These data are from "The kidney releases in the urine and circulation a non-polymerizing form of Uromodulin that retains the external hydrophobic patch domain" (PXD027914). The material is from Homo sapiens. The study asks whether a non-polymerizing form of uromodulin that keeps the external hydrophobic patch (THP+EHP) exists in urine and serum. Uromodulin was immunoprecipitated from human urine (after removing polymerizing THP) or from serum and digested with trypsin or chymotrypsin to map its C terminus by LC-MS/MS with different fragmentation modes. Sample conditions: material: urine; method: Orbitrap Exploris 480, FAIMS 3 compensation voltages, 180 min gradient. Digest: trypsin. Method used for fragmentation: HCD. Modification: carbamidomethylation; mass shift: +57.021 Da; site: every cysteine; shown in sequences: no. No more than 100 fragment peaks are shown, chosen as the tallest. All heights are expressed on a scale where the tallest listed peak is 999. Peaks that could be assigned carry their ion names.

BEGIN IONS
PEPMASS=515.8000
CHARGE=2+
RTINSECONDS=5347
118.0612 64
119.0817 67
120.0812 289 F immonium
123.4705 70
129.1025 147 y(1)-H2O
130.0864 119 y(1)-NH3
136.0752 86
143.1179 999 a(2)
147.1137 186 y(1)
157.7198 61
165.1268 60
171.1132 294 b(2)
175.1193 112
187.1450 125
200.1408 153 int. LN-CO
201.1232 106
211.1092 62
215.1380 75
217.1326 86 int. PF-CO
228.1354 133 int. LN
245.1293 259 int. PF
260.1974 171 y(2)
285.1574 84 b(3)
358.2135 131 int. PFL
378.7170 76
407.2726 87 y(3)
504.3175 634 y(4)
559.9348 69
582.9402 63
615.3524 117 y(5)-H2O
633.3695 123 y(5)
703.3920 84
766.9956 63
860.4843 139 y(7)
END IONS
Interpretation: GLNLEPFLK [0.99]
Modified residues: none
Elemental formula: C49H79N11O13
Calculated mass: 1029.5859 Da
Intensity explained: 77%
Backbone bonds with an ion: 7 of 8
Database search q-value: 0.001
Organism: Homo sapiens
Measured neutral mass: 1029.585 Da
Peptide ends: one end was not made by the enzyme